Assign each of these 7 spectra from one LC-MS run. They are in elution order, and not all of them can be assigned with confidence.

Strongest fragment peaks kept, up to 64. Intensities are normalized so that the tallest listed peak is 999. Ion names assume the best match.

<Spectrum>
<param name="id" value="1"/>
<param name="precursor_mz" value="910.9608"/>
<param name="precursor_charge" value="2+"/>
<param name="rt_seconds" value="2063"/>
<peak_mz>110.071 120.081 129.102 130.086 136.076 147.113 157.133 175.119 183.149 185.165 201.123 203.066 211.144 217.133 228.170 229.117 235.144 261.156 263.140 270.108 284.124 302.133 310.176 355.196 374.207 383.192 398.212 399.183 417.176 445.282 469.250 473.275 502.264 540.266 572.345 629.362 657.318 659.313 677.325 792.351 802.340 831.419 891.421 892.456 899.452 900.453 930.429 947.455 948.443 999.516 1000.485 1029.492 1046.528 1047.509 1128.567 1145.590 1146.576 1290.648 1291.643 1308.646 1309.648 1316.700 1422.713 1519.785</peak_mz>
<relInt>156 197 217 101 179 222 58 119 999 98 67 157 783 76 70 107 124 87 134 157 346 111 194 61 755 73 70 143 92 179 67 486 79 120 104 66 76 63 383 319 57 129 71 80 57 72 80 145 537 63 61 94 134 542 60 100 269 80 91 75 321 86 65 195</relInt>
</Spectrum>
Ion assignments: {"147.113": "y(1)", "310.176": "y(2)", "540.266": "y(4)", "677.325": "y(5)", "792.351": "y(6)", "891.421": "y(7)", "948.443": "y(8)", "1047.509": "y(9)", "1146.576": "y(10)", "1309.648": "y(11)", "1422.713": "y(12)", "1519.785": "y(13)", "203.066": "b(2)", "302.133": "b(3)", "399.183": "b(4)", "129.102": "y(1)-H2O", "130.086": "y(1)-NH3", "659.313": "y(5)-H2O", "930.429": "y(8)-H2O", "1029.492": "y(9)-H2O", "1128.567": "y(10)-H2O", "1291.643": "y(11)-H2O", "284.124": "b(3)-H2O", "657.318": "b(6)-H2O", "183.149": "internal PI-CO", "211.144": "internal PI", "235.144": "internal YV-CO", "263.140": "internal YV", "374.207": "internal PIY", "473.275": "internal VPIY", "572.345": "internal PIYVV", "629.362": "internal PIYVVG", "110.071": "Imm-H", "136.076": "Imm-Y"}
Call: DSVPIYVVGVN(+0.98)HTEYK (0.99)
Modifications: deamidation on N11 | Share of listed intensity explained: 75% | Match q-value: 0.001 | Observed mass: 1819.907 Da | Order taken from the database: D1-S2, T13-E14

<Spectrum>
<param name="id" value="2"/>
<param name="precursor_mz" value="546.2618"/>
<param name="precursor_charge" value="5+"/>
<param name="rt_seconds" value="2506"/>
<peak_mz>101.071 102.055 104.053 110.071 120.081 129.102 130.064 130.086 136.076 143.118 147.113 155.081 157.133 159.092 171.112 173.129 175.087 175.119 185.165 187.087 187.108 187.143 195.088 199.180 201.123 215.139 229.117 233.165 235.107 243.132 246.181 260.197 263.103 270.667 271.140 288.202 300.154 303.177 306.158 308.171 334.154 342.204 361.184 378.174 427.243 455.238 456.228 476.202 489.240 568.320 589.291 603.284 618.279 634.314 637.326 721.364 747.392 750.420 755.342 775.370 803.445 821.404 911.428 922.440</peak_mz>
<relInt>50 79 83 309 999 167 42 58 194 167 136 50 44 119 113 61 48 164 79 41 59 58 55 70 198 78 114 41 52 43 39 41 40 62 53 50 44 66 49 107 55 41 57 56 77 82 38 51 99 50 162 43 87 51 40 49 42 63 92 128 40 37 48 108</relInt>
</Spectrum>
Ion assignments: {"175.119": "y(1)", "303.177": "y(2)", "489.240": "y(4)", "618.279": "y(5)", "755.342": "y(6)", "378.174": "y(6)++", "911.428": "y(8)", "603.284": "y(10)++", "171.112": "b(2)", "308.171": "b(3)", "455.238": "b(4)", "568.320": "b(5)", "803.445": "b(8)-H2O", "143.118": "a(2)", "427.243": "a(4)", "155.081": "internal PG", "195.088": "internal GH", "201.123": "internal VE-CO", "229.117": "internal VE", "235.107": "internal FD-CO", "263.103": "internal FD", "101.071": "Imm-Q", "102.055": "Imm-E", "110.071": "Imm-H", "120.081": "Imm-F"}
Call: LGHFIPGVEHFDGDFFGVHEGEQR at M+1 (0.90)
Modifications: none | Share of listed intensity explained: 55% | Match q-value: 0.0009 | Observed mass: 2726.273 Da (M+1 peak) | Order taken from the database: L1-G2, P6-D14, G17-V18, G21-E22

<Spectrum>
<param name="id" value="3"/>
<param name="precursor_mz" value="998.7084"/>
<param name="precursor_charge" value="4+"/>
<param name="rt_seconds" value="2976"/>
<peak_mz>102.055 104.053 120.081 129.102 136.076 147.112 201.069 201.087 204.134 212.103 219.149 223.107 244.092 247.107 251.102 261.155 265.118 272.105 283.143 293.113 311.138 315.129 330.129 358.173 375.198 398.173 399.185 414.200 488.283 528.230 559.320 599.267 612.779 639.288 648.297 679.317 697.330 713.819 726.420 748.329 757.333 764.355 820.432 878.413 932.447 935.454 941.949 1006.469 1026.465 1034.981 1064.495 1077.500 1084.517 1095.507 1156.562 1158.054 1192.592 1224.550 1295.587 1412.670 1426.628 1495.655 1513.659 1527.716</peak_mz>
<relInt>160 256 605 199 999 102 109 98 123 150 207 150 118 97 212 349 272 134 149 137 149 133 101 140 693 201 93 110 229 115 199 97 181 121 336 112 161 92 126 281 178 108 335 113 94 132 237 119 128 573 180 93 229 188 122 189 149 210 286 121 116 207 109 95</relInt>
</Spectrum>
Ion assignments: {"147.112": "y(1)", "204.134": "y(2)", "261.155": "y(3)", "375.198": "y(4)", "488.283": "y(5)", "559.320": "y(6)", "820.432": "y(9)", "935.454": "y(10)", "1064.495": "y(11)", "1192.592": "y(12)", "1412.670": "y(14)", "941.949": "y(19)++", "1006.469": "y(20)++", "1034.981": "y(21)++", "1084.517": "y(22)++", "1158.054": "y(23)++", "293.113": "b(2)", "697.330": "b(5)", "1095.507": "b(9)", "1224.550": "b(10)", "612.779": "b(10)++", "1295.587": "b(11)", "648.297": "b(11)++", "1426.628": "b(12)", "713.819": "b(12)++", "1513.659": "b(13)", "757.333": "b(13)++", "129.102": "y(1)-H2O", "358.173": "y(4)-NH3", "1026.465": "y(21)-NH3++", "679.317": "b(5)-H2O", "1077.500": "b(9)-H2O", "639.288": "b(11)-H2O++", "1495.655": "b(13)-H2O", "748.329": "b(13)-H2O++", "102.055": "a(1)", "265.118": "a(2)", "201.087": "internal AE", "223.107": "internal SY-CO", "244.092": "internal EN", "251.102": "internal SY", "283.143": "internal YF-CO", "311.138": "internal YF", "315.129": "internal GEGA", "330.129": "internal AEE", "398.173": "internal SYF", "399.185": "internal PTAE", "414.200": "internal AVEN", "528.230": "internal PTAEE", "599.267": "internal PTAEEA", "104.053": "Imm-M", "120.081": "Imm-F", "136.076": "Imm-Y"}
Call: EYTFRPTAEEAMSYFVGEGAVENGYKEDGGFAINGGK at M+1 (0.98)
Modifications: none | Share of listed intensity explained: 89% | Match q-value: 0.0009 | Observed mass: 3990.804 Da (M+1 peak) | Order taken from the database: E1-Y2, T3-R5, P6-E9, G19-N23, G24-Y25, G29-F31

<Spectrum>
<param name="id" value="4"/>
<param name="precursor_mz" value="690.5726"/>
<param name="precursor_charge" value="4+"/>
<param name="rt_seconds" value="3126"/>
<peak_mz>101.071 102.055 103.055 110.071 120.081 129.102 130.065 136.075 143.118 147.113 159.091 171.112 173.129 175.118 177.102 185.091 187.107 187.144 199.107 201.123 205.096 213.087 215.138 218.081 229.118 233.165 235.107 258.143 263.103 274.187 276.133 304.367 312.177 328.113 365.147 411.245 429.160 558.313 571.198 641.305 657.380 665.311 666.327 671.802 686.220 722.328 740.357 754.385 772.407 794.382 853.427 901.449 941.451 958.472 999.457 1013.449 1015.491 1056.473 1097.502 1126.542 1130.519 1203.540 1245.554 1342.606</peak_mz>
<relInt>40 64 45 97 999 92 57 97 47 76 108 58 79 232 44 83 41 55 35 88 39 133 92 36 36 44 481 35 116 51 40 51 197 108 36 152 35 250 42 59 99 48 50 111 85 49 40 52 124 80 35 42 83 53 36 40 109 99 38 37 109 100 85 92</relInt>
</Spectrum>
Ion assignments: {"175.118": "y(1)", "312.177": "y(2)", "411.245": "y(3)", "558.313": "y(4)", "657.380": "y(5)", "772.407": "y(6)", "258.143": "y(6)+++", "901.449": "y(7)", "958.472": "y(8)", "1015.491": "y(9)", "1130.519": "y(10)", "1245.554": "y(11)", "1342.606": "y(12)", "671.802": "y(12)++", "722.328": "y(13)++", "999.457": "b(8)", "1056.473": "b(9)", "1203.540": "b(10)", "941.451": "y(8)-NH3", "171.112": "internal TP-CO", "177.102": "internal GF-CO", "185.091": "internal PD-CO", "187.144": "internal IT-CO", "199.107": "internal TP", "205.096": "internal GF", "213.087": "internal PD", "215.138": "internal IT", "328.113": "internal PDD", "429.160": "internal TPDD", "571.198": "internal PDDGGE", "102.055": "Imm-E", "110.071": "Imm-H", "120.081": "Imm-F"}
Call: NFFED(+14.02)KGFGFITPDDGGEDVFVHR (0.40) or NFFE(+14.02)DKGFGFITPDDGGEDVFVHR (0.20) or NFFEDK(+14.02)GFGFITPDDGGEDVFVHR (0.20) or none of these (0.20)
The peaks do not settle the modification site.
Observed mass: 2758.261 Da

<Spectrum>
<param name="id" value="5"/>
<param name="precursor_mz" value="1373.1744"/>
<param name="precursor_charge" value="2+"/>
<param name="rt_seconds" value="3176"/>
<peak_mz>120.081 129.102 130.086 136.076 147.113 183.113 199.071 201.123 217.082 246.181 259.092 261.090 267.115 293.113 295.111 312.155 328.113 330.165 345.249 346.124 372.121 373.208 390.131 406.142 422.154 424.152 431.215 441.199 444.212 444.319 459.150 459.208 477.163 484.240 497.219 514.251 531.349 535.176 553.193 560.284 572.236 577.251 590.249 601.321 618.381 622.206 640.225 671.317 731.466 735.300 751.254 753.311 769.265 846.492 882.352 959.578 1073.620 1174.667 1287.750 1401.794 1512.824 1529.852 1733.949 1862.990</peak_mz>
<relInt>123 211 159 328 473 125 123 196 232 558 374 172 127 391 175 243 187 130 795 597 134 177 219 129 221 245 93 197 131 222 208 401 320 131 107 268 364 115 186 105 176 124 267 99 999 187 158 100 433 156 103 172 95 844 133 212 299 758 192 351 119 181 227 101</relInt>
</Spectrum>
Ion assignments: {"147.113": "y(1)", "246.181": "y(2)", "345.249": "y(3)", "444.319": "y(4)", "531.349": "y(5)", "618.381": "y(6)", "731.466": "y(7)", "846.492": "y(8)", "959.578": "y(9)", "1073.620": "y(10)", "1174.667": "y(11)", "1287.750": "y(12)", "1401.794": "y(13)", "1529.852": "y(14)", "1733.949": "y(16)", "1862.990": "y(17)", "201.123": "b(2)", "330.165": "b(3)", "459.208": "b(4)", "590.249": "b(5)", "753.311": "b(6)", "882.352": "b(7)", "129.102": "y(1)-H2O", "130.086": "y(1)-NH3", "1512.824": "y(14)-NH3", "183.113": "b(2)-H2O", "312.155": "b(3)-H2O", "441.199": "b(4)-H2O", "572.236": "b(5)-H2O", "735.300": "b(6)-H2O", "431.215": "a(4)", "199.071": "internal SE-H2O", "217.082": "internal SE", "259.092": "internal EE", "261.090": "internal EM", "267.115": "internal MY-CO", "293.113": "internal YE", "295.111": "internal MY", "328.113": "internal SEE-H2O", "346.124": "internal SEE", "372.121": "internal EEM-H2O", "373.208": "internal SSVV", "390.131": "internal EEM", "406.142": "internal EMY-H2O", "422.154": "internal YEE", "424.152": "internal EMY", "444.212": "internal TNID", "477.163": "internal SEEM", "553.193": "internal EEMY", "120.081": "Imm-F", "136.076": "Imm-Y"}
Call: LSEEMYEEGFQNITNIDISSVVVK at M+1 (0.99)
Modifications: none | Share of listed intensity explained: 89% | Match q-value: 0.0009 | Observed mass: 2744.334 Da (M+1 peak) | Order taken from the database: L1-S2, G9-F10

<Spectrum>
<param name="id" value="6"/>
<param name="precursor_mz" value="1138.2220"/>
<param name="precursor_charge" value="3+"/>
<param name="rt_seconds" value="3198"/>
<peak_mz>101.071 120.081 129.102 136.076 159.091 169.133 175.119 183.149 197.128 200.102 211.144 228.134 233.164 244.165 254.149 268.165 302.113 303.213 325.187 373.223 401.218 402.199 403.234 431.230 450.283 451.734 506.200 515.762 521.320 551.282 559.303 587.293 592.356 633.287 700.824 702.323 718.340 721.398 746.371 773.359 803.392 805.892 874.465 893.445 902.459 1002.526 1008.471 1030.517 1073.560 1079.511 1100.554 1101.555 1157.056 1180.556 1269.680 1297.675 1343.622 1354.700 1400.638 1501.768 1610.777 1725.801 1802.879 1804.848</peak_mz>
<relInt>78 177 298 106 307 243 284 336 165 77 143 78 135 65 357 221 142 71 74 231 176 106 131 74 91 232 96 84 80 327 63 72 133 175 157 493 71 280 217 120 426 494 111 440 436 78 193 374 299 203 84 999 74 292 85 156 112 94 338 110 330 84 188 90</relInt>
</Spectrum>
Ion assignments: -
Call: not identified
Observed mass: 3411.644 Da

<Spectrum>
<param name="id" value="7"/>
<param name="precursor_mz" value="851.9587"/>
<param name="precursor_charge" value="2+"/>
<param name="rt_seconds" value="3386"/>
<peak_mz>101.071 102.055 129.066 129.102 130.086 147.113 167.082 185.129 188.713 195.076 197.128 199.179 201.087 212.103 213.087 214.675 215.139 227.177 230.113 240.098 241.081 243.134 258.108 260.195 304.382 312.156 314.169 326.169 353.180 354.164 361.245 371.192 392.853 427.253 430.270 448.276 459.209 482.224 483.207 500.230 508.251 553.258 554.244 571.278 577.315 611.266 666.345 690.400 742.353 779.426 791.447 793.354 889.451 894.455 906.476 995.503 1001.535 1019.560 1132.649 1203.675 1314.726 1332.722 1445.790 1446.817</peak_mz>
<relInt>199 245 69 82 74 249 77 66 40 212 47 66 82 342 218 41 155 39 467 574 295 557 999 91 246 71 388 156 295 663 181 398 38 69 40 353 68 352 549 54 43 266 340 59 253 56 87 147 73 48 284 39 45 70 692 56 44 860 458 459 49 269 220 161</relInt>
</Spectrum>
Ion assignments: {"147.113": "y(1)", "260.195": "y(2)", "361.245": "y(3)", "448.276": "y(4)", "577.315": "y(5)", "690.400": "y(6)", "791.447": "y(7)", "906.476": "y(8)", "1019.560": "y(9)", "1332.722": "y(12)", "1445.790": "y(13)", "258.108": "b(2)", "371.192": "b(3)", "129.102": "y(1)-H2O", "130.086": "y(1)-NH3", "430.270": "y(4)-H2O", "889.451": "y(8)-NH3", "1314.726": "y(12)-H2O", "240.098": "b(2)-H2O", "241.081": "b(2)-NH3", "353.180": "b(3)-H2O", "354.164": "b(3)-NH3", "666.345": "b(6)-H2O", "779.426": "b(7)-H2O", "894.455": "b(8)-H2O", "995.503": "b(9)-H2O", "101.071": "a(1)", "230.113": "a(2)", "185.129": "internal LA", "197.128": "internal TL-H2O", "199.179": "internal LL-CO", "201.087": "internal AQ(+0.98)", "215.139": "internal TL", "227.177": "internal LL", "243.134": "internal EL", "314.169": "internal LAQ(+0.98)", "427.253": "internal ELLA", "459.209": "internal Q(+0.98)IDT", "102.055": "Imm-E"}
Call: QELLAQ(+0.98)IDTLESTIK (0.90)
Modifications: deamidation on Q6 | Share of listed intensity explained: 69% | Observed mass: 1701.903 Da | Order taken from the database: Q1-E2, L4-Q6

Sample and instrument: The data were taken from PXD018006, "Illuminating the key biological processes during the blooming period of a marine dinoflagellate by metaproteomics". Taxon: Prorocentrum donghaiense. Sample details: material: cells (field phytoplankton); setting: coastal sea, dinoflagellate bloom area; extract: tryptic peptides, high-pH reversed-phase fraction. Peptides were produced with trypsin as the protease. Instrument = Q Exactive HF; fragmentation = HCD.